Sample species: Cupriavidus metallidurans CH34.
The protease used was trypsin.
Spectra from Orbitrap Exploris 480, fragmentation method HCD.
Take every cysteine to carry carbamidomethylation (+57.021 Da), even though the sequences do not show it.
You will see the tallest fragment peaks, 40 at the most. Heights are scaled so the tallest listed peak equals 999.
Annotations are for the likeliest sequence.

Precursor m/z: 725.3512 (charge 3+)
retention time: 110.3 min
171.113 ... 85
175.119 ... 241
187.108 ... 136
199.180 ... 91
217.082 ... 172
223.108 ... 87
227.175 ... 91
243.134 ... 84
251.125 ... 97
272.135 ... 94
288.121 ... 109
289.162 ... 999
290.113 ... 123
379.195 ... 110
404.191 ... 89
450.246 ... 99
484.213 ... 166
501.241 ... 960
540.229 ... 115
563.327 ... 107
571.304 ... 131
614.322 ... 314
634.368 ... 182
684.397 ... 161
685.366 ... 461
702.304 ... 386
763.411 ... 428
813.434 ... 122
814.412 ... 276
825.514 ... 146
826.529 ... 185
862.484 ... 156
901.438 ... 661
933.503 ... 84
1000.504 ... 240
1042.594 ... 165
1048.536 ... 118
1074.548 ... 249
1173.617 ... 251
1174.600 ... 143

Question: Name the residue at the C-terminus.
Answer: Arginine (R)

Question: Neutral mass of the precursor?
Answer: 2173.032 Da, obtained as 3 × (m/z − 1.00728).

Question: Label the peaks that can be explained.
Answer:
y(6) 763.411
b(6) 702.304
y(1) 175.119
y(5) 634.368
y(7) 862.484
y(9) 1048.536
int PPTED 540.229
y(4) 563.327
y(3) 450.246
y(8) 933.503

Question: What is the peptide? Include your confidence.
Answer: MMRPGEPPTEDAVEALFQR
Match confidence: confident
Another precursor seems to contribute: AKEELIEFGGVVSEALPDNR, charge 3, m/z 725.04; its peaks: y(2) 289.162, y(3) 404.191, y(4) 501.241, b(5) 571.304, y(5) 614.322, y(6) 685.366, b(7) 813.434, y(8) 901.438, y(9) 1000.504, b(10) 1074.548, b(11) 1173.617